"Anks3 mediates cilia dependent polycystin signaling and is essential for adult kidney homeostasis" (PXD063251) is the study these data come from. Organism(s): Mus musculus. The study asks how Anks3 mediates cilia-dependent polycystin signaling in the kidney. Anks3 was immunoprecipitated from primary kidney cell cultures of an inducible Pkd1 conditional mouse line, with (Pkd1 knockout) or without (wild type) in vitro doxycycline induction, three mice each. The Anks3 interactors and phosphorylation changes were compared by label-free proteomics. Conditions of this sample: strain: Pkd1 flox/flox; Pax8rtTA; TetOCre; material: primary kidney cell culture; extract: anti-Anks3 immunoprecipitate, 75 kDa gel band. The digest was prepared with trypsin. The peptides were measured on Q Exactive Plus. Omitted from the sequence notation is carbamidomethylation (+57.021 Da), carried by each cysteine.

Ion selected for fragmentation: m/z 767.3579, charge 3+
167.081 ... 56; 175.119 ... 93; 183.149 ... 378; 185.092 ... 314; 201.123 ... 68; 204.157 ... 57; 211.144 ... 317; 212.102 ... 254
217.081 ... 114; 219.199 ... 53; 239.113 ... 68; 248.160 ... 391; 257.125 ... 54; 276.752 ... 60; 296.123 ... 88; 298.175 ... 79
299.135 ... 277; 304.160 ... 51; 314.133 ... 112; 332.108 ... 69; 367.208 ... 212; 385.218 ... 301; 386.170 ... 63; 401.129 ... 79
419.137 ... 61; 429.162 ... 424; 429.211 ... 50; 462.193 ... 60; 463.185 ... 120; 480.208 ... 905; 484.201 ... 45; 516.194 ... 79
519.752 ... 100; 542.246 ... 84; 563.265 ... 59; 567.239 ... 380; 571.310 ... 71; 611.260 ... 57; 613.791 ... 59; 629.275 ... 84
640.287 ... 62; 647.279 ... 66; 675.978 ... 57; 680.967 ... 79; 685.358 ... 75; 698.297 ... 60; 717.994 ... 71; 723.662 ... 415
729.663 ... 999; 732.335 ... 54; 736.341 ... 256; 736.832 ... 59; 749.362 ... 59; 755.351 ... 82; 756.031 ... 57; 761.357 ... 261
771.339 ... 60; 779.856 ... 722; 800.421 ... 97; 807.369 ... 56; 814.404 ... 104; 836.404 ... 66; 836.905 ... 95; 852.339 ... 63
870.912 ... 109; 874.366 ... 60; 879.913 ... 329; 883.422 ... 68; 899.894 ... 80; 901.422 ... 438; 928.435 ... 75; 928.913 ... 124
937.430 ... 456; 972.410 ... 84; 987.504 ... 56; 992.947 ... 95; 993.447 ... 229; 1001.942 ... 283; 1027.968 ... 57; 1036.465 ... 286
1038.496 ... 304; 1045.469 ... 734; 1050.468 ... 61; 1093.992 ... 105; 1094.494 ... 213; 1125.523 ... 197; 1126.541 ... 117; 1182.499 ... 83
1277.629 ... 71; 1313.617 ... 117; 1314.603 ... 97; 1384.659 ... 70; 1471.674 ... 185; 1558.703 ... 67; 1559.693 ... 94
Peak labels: 248.160 y2 +TK; 385.218 y3 +H; 571.310 y5 +SV; 685.358 y6 +N; 814.404 y7 +E; 1038.496 y9 +HS; 519.752 y9^2+; 1125.523 y10 +S; 563.265 y10^2+; 613.791 y11^2+ +T; 1313.617 y12 +S; 1384.659 y13 +A; 1471.674 y14 +S; 736.341 y14^2+; 1558.703 y15 +S; 779.856 y15^2+; 836.404 y16^2+ +L; 879.913 y17^2+ +S; 937.430 y18^2+ +D; 1001.942 y19^2+ +E; 1045.469 y20^2+ +S; 1093.992 y21^2+ +P; 729.663 y21^3+; 211.144 b2 +LP; 298.175 b3 +S; 542.246 b5 +ED; 629.275 b6 +S; 367.208 y3-18; 883.422 y8-18; 771.339 y15-17^2+; 870.912 y17-18^2+; 928.435 y18-18^2+; 928.913 y18-17^2+; 992.947 y19-18^2+; 993.447 y19-17^2+; 1036.465 y20-18^2+; 611.260 b6-18; 899.894 b18-18^2+; 183.149 a2; 761.357 prec-18^3+; 167.081 int. PS-18; 185.092 int. PS; 201.123 int. SL; 217.081 int. SE; 239.113 int. HT; 296.123 int. PSE-18; 314.133 int. PSE; 332.108 int. SED; 419.137 int. SEDS; 429.162 int. PSED; 516.194 int. PSEDS; 836.905 y16^2+ 13C; 1094.494 y21^2+ 13C
Proposed peptide: LPSEDSLSSASTSHSENSVHTK
Posterior probability: 99%
Mods: none | Formula: C93H150N28O40 | Precursor mass error: -2.0 ppm | Cleavages seen: 18 of 21 | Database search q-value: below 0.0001 | Species: Mus musculus | Order not shown by the fragments: H14-S15, S18-V19, T21-K22